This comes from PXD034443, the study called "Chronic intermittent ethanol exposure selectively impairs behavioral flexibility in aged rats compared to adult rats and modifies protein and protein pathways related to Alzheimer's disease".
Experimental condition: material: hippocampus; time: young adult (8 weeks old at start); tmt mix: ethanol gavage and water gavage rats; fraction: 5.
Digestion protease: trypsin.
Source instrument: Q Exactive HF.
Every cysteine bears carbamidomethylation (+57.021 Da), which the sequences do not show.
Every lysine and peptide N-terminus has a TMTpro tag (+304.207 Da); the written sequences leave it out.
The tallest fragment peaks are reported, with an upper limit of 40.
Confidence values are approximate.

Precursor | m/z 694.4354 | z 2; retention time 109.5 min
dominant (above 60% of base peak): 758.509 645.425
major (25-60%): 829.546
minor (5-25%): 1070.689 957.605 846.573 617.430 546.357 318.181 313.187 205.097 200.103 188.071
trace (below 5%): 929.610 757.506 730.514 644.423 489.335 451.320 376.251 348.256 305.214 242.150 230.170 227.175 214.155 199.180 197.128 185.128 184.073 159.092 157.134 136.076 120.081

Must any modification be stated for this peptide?
None.

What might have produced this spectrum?
ALGVLAQLIW
Reliability: confident
Next best: none close

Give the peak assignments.
157.134 internal-LA-CO, 159.092 imm W, 185.128 internal-LA, 199.180 internal-LI-CO, 200.103 internal-AQ, 205.097 y1+, 214.155 internal-QL-CO, 227.175 internal-LI, 242.150 internal-QL, 305.214 whole tag, 313.187 internal-LAQ, 318.181 y2+, 348.256 a1+, 376.251 b1+, 489.335 b2+, 546.357 b3+, 617.430 a4+, 645.425 b4+, 730.514 a5+, 758.509 b5+, 829.546 b6+, 929.610 a7+, 957.605 b7+, 1070.689 b8+

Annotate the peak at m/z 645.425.
m/z 645.425 = b4+; the first 4 residues (ALGV), charge 1+.

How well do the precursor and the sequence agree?
The m/z should be 694.4353 in theory, so the error is +0.2 ppm.